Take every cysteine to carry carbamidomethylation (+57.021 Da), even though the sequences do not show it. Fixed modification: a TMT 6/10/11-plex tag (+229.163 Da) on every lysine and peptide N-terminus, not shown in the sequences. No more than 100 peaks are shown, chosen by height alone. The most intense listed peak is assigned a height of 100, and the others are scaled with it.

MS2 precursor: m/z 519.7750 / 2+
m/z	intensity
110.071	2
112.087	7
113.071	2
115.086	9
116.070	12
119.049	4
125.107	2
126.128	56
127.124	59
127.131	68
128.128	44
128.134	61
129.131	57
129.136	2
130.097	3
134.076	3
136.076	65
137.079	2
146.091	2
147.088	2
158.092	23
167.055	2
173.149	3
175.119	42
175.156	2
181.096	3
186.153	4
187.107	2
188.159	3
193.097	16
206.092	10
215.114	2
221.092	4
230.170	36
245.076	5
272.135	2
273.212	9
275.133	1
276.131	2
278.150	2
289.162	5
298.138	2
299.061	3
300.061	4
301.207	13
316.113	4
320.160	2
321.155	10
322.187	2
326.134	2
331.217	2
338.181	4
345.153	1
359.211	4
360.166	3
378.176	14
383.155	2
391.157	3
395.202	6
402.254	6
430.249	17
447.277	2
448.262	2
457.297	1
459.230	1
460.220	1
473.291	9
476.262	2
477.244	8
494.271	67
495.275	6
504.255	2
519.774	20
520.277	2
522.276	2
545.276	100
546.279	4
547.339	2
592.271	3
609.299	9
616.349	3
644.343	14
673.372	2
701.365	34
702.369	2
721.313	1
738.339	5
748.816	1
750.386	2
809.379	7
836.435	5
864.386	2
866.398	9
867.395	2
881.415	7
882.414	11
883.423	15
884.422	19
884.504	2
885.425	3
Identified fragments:
y1+: 175.119
y2+: 338.181
y3+: 395.202
y4+: 494.271
y5+: 609.299
y6+: 738.339
b1+: 301.207
b2+: 430.249
b3+: 545.276
b4+: 644.343
b5+: 701.365
y1-NH3+: 158.092
y2-NH3+: 321.155
y3-NH3+: 378.176
y4-H2O+: 476.262
y4-NH3+: 477.244
y5-NH3+: 592.271
y6-NH3+: 721.313
a1+: 273.212
a2+: 402.254
a4+: 616.349
a5+: 673.372
prec++: 519.774
internal GY-CO: 193.097
internal GY: 221.092
internal ED: 245.076
internal VGY: 320.160
immonium R-NH3: 112.087
immonium Y: 136.076
tag ion: 230.170
reporter: 126.128
reporter: 127.124
reporter: 127.131
reporter: 128.128
reporter: 128.134
reporter: 129.131
reporter: 129.136
immonium Y 13C: 137.079
y4+ 13C: 495.275
prec++ 13C: 520.277
b3+ 13C: 546.279
b5+ 13C: 702.369
Top hit: AEDVGYR
Confidence in the match: 99%
Formula: C42[13C]4H72N11[15N]O15; Protein: U3 small nucleolar RNA-associated protein 14 homolog A (UTP14A, Q9BVJ6); Species: Homo sapiens; Stretches of unproven order: none

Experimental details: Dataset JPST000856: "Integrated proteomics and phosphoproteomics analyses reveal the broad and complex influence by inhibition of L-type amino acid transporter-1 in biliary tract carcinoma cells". Material from Homo sapiens was analysed. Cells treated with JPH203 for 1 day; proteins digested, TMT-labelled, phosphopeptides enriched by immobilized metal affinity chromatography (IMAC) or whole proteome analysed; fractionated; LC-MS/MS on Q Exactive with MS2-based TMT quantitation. Proteins were proteolysed with trypsin. Measured on Q Exactive.